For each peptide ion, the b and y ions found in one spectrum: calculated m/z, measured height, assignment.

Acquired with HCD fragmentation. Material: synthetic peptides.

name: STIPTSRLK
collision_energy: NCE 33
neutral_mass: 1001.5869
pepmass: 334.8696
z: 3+
mzs: [147.113, 189.087, 260.197, 302.692, 351.219, 416.298, 458.285, 503.330, 604.378, 701.430]
intensities: [0.39, 0.12, 0.21, 0.08, 0.35, 0.02, 0.06, 0.32, 1.00, 0.39]
assignment: ["y1", "b2", "y2", "y5^2", "y6^2", "y3", "y8^2", "y4", "y5", "y6"]

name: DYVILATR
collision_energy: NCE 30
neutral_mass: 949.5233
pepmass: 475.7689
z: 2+
mzs: [175.119, 276.167, 279.098, 287.190, 347.204, 378.166, 460.288, 491.250, 573.372, 672.440]
intensities: [0.08, 0.05, 0.67, 0.01, 0.21, 0.23, 0.60, 0.03, 1.00, 0.67]
assignment: ["y1", "y2", "b2", "y5^2", "y3", "b3", "y4", "b4", "y5", "y6"]

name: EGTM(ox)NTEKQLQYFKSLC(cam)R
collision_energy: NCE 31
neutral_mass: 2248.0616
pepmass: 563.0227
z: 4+
mzs: [175.119, 187.071, 268.136, 332.184, 335.150, 405.718, 448.234, 487.250, 490.934, 535.266, 551.279, 567.631, 572.275, 605.645, 607.821, 654.657, 663.361, 671.850, 688.340, 707.347, 735.898, 800.419, 810.429, 973.492, 1101.551]
intensities: [0.14, 0.06, 0.06, 0.17, 0.09, 0.09, 0.17, 0.46, 0.18, 1.00, 0.47, 0.33, 0.07, 0.78, 0.55, 0.31, 0.74, 0.34, 0.12, 0.16, 0.21, 0.16, 0.32, 0.26, 0.07]
assignment: ["y1", "b2", "y4^2", "y5^2", "y2", "y6^2", "y3", "y7^2", "y11^3", "y4", "y8^2", "y13^3", "b14^3", "y14^3", "y9^2", "y15^3", "y5", "y10^2", "y16^3", "y17^3", "y11^2", "y12^2", "y6", "y7", "y8"]

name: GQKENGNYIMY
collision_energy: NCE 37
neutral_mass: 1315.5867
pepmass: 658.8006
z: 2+
mzs: [182.081, 186.087, 313.122, 314.182, 364.670, 443.225, 446.201, 557.268, 614.289, 728.332, 760.333, 874.376, 891.396, 1004.480]
intensities: [1.00, 0.23, 0.65, 0.06, 0.08, 0.19, 0.04, 0.12, 0.15, 0.46, 0.06, 0.31, 0.50, 0.12]
assignment: ["y1", "b2", "y2", "b3", "b7^2", "b4", "b8^2", "b5", "b6", "b7", "y6", "y7", "b8", "b9"]

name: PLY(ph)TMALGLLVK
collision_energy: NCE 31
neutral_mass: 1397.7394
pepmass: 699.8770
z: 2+
mzs: [147.113, 211.144, 246.181, 359.265, 454.174, 529.371, 555.221, 651.351, 713.492, 757.299, 844.532, 927.405, 945.580, 1040.489, 1188.610]
intensities: [0.87, 0.43, 0.54, 0.15, 0.63, 0.18, 0.19, 0.18, 0.18, 0.15, 0.16, 1.00, 0.31, 0.39, 0.89]
assignment: ["y1", "b2", "y2", "y3", "b3", "y5", "b4", "y11^2", "y7", "b6", "y8", "b8", "y9", "b9", "y10"]

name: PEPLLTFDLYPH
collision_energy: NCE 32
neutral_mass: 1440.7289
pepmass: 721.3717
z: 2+
mzs: [156.077, 227.103, 253.130, 324.155, 416.193, 437.239, 529.277, 550.324, 608.324, 644.304, 651.371, 791.372, 892.420, 913.467, 1005.504, 1118.588, 1215.641]
intensities: [0.42, 0.44, 1.00, 0.08, 0.10, 0.11, 0.06, 0.04, 0.21, 0.06, 0.03, 0.11, 0.22, 0.04, 0.20, 0.07, 0.22]
assignment: ["y1", "b2", "y2", "b3", "y3", "b4", "y4", "b5", "y10^2", "y5", "b6", "y6", "y7", "b8", "y8", "y9", "y10"]

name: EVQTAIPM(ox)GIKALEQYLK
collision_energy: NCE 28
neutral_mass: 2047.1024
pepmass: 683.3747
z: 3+
mzs: [147.113, 229.118, 260.197, 357.177, 423.260, 458.225, 496.792, 529.262, 551.319, 655.363, 680.361, 703.889, 760.431, 793.445, 795.950, 846.474, 864.483, 910.503, 992.578, 1162.683, 1406.771]
intensities: [0.02, 0.06, 0.02, 0.05, 0.01, 0.02, 0.01, 0.01, 0.02, 0.02, 0.01, 1.00, 0.28, 0.01, 0.26, 0.39, 0.03, 0.16, 0.02, 0.01, 0.04]
assignment: ["y1", "b2", "y2", "b3", "y3", "b4", "y8^2", "b5", "y4", "y11^2", "y5", "y12^2", "y13^2", "y6", "y14^2", "y15^2", "y7", "y16^2", "y8", "y10", "y12"]

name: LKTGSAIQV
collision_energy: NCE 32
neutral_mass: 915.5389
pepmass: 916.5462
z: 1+
mzs: [242.186, 246.145, 343.234, 359.229, 400.255, 487.287, 558.325, 671.409, 675.367, 799.467, 803.462]
intensities: [0.21, 0.31, 0.11, 0.07, 0.08, 0.09, 0.86, 1.00, 0.15, 0.55, 0.13]
assignment: ["b2", "y2", "b3", "y3", "b4", "b5", "b6", "b7", "y7", "b8", "y8"]

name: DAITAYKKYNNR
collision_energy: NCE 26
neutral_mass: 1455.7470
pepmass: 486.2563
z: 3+
mzs: [187.071, 300.155, 401.203, 403.205, 411.733, 493.264, 528.783, 566.268, 579.307, 635.849, 671.367, 694.363, 822.458]
intensities: [0.12, 0.04, 0.02, 0.01, 0.02, 0.09, 0.20, 0.04, 1.00, 0.52, 0.02, 0.05, 0.02]
assignment: ["b2", "b3", "b4", "y3", "y6^2", "y7^2", "y8^2", "y4", "y9^2", "y10^2", "y11^2", "y5", "y6"]

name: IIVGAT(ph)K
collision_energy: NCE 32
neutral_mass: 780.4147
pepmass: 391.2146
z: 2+
mzs: [147.113, 227.175, 328.127, 399.164, 456.185, 555.254, 668.338]
intensities: [0.20, 0.82, 0.04, 0.02, 0.39, 1.00, 0.22]
assignment: ["y1", "b2", "y2", "y3", "y4", "y5", "y6"]

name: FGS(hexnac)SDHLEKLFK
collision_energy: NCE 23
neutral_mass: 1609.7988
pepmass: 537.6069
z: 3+
mzs: [147.113, 294.181, 407.265, 457.777, 535.360, 558.806, 664.403, 732.372, 777.487, 914.546]
intensities: [0.78, 1.00, 0.41, 0.12, 0.44, 0.17, 0.44, 0.14, 0.14, 0.63]
assignment: ["y1", "y2", "y3", "y7^2", "y4", "y9^2", "y5", "y11^2", "y6", "y7"]